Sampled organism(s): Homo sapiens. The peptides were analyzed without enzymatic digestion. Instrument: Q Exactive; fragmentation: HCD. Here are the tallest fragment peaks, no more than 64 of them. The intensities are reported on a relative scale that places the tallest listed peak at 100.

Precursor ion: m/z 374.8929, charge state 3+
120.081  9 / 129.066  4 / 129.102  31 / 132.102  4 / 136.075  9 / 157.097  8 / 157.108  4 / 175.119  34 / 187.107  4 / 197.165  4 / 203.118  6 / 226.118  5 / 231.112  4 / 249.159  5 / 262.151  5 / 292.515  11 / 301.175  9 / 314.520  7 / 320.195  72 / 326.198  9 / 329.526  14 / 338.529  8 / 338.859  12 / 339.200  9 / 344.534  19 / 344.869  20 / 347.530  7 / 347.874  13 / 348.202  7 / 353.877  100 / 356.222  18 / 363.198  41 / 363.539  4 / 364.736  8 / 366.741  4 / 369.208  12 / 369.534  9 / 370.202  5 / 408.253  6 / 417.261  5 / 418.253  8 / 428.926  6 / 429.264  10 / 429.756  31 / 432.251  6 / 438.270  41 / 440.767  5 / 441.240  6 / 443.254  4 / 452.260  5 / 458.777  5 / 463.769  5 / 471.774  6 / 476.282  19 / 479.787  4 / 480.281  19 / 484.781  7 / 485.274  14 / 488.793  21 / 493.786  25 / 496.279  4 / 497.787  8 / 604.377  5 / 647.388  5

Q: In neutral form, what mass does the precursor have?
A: 1121.657 Da [(m/z − 1.00728) × 3].

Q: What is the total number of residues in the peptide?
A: 9 residues long.

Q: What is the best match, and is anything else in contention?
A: KLYNKITSR, probability 99%

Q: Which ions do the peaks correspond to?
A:
136.08	immonium Y
157.11	y1-H2O
175.12	y1
262.15	y2
363.20	y3
441.24	y7 2+
476.28	y4
497.79	y8 2+
604.38	y5
647.39	b5

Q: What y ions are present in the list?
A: y1, y2, y3, y4, y5, y7 and y8.

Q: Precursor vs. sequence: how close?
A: Theoretical m/z = 374.8925, thus error = +1.0 ppm.